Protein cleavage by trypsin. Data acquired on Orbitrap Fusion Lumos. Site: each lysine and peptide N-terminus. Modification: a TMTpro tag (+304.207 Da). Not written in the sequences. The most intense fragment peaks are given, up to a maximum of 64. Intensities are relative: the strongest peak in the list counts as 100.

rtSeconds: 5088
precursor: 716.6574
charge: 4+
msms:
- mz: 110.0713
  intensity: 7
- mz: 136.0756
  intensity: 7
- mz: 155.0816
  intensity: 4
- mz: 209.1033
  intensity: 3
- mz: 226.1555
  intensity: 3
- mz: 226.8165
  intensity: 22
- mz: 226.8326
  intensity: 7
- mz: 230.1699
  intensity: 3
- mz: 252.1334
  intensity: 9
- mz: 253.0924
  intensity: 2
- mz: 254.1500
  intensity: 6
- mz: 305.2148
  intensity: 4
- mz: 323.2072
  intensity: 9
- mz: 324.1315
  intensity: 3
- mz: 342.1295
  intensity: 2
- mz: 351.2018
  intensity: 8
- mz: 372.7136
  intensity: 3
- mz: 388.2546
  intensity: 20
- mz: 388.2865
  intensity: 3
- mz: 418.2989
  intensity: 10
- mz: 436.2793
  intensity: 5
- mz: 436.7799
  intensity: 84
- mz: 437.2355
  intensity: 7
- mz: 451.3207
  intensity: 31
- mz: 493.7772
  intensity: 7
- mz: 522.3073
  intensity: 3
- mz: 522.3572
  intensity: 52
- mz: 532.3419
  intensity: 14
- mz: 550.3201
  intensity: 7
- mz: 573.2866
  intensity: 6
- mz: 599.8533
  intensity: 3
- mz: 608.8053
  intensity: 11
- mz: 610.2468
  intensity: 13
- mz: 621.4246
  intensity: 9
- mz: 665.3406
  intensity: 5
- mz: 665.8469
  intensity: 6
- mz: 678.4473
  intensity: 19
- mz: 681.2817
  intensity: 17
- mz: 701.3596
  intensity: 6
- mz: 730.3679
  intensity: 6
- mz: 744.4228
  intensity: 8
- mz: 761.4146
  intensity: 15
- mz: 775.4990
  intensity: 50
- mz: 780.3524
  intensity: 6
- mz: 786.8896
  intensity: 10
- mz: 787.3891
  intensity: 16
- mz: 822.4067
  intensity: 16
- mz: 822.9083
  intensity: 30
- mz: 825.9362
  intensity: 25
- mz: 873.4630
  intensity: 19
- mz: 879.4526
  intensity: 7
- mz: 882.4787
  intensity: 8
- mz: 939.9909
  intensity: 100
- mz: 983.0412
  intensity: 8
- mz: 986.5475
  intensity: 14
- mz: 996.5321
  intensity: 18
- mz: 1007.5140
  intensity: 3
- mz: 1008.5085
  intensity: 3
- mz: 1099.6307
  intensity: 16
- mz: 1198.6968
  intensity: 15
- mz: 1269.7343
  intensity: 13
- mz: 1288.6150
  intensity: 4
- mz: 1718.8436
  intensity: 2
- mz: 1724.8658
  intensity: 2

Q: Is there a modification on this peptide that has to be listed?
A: No, there is none to report.

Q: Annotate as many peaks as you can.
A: 451.3207 -> y1 +K, 522.3572 -> y2 +A, 621.4246 -> y3 +V, 678.4473 -> y4 +G, 775.4990 -> y5 +P, 388.2546 -> y5²⁺, 436.7799 -> y6²⁺ +P, 418.2989 -> b1 +I, 532.3419 -> b2 +N, 744.4228 -> b4 +PD, 873.4630 -> b5 +E, 986.5475 -> b6 +I, 1099.6307 -> b7 +L, 1198.6968 -> b8 +V, 1269.7343 -> b9 +A, 761.4146 -> b11²⁺ +HD, 825.9362 -> b12²⁺ +E, 882.4787 -> b13²⁺ +L, 939.9909 -> b14²⁺ +D, 996.5321 -> b15²⁺ +L, 155.0816 -> internal PG, 209.1033 -> internal AH, 252.1334 -> internal PPG, 253.0924 -> internal HD, 254.1500 -> internal PGV, 324.1315 -> internal AHD, 342.1295 -> internal PDE, 351.2018 -> internal PPGV, 110.0713 -> imm. H, 305.2148 -> whole tag

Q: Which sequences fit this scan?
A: INPDEILVAHDELDLPPGVAK, probability 99%